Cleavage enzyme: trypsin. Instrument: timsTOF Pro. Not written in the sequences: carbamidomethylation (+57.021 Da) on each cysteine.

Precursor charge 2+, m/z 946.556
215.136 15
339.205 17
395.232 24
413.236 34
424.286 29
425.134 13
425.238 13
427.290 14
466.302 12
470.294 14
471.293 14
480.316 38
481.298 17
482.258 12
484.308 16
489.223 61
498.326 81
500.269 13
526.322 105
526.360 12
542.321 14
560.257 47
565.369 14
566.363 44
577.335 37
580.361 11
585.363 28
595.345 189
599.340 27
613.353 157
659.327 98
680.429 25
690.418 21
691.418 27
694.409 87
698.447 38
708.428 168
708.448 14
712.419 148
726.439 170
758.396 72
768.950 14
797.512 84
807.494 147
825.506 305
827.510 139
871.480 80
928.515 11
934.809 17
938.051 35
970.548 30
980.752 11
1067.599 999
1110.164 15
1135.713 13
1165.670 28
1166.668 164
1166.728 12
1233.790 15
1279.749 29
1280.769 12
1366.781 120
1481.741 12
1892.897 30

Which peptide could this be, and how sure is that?
ELLGLSLVPVLVVAGCPR
ID confidence: 0.99

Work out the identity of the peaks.
* 215.136 = a2+
* 395.232 = b4-H2O+
* 413.236 = b4+
* 489.223 = y4+
* 498.326 = a5+
* 526.322 = b5+
* 560.257 = y5+
* 585.363 = a6+
* 595.345 = b6-H2O+
* 613.353 = b6+
* 659.327 = y6+
* 698.447 = a7+
* 708.428 = b7-H2O+
* 726.439 = b7+
* 758.396 = y7+
* 768.950 = y15++
* 797.512 = a8+
* 807.494 = b8-H2O+
* 825.506 = b8+
* 871.480 = y8+
* 970.548 = y9+
* 1067.599 = y10+
* 1166.668 = y11+
* 1233.790 = b12+
* 1279.749 = y12+
* 1366.781 = y13+